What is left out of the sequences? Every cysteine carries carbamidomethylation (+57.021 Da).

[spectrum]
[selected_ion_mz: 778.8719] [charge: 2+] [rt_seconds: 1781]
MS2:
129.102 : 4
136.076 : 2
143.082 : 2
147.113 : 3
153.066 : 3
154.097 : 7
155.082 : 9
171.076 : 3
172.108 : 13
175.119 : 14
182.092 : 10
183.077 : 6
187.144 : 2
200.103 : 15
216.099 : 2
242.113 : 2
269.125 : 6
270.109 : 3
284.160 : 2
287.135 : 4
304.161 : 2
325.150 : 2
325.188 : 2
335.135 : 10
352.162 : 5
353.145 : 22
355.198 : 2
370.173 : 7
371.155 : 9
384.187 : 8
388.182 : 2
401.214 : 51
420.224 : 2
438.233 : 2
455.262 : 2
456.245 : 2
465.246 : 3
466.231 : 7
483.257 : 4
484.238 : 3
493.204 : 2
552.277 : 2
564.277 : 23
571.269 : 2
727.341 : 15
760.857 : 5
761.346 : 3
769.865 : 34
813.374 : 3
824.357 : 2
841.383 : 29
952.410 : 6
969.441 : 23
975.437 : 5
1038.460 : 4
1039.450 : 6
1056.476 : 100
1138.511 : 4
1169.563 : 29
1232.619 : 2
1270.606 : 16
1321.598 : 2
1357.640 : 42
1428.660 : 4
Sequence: QASTLSQNYYPER (confidence 0.99)
Mods: none
Chemical formula: C67H101N19O24
Mass error: +1.6 ppm
Bonds covered: 11 of 12
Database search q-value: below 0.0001
Protein match: CRAL-TRIO domain-containing protein (SMACR_03703, A0A8S9A4I2)
Species: Sordaria macrospora
Interpreted peaks:
m/z 175.119: y1
m/z 304.161: y2
m/z 401.214: y3
m/z 564.277: y4
m/z 727.341: y5
m/z 841.383: y6
m/z 969.441: y7
m/z 1056.476: y8
m/z 1169.563: y9
m/z 1270.606: y10
m/z 1357.640: y11
m/z 200.103: b2
m/z 287.135: b3
m/z 388.182: b4
m/z 384.187: y3-NH3
m/z 824.357: y6-NH3
m/z 952.410: y7-NH3
m/z 1038.460: y8-H2O
m/z 1039.450: y8-NH3
m/z 182.092: b2-H2O
m/z 183.077: b2-NH3
m/z 269.125: b3-H2O
m/z 270.109: b3-NH3
m/z 370.173: b4-H2O
m/z 371.155: b4-NH3
m/z 483.257: b5-H2O
m/z 484.238: b5-NH3
m/z 571.269: b6-NH3
m/z 813.374: b8-NH3
m/z 1138.511: b10-H2O
m/z 172.108: a2
m/z 769.865: precursor-H2O^2+
m/z 216.099: internal SQ
m/z 493.204: internal SQNY
m/z 136.076: immonium Y

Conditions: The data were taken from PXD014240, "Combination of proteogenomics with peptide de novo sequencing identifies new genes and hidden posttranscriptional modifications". Species of origin: Sordaria macrospora. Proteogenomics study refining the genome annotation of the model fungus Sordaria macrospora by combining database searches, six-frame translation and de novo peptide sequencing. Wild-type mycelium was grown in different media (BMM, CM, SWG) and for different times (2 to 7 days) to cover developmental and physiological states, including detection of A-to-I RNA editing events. The sample: strain: R19027 (wild type); genotype: wild type; genome: PRJNA391581; material: mycelium; time: 7 days; medium: BMM liquid medium; method: trypsin digestion, pH 8. The digesting enzyme was trypsin.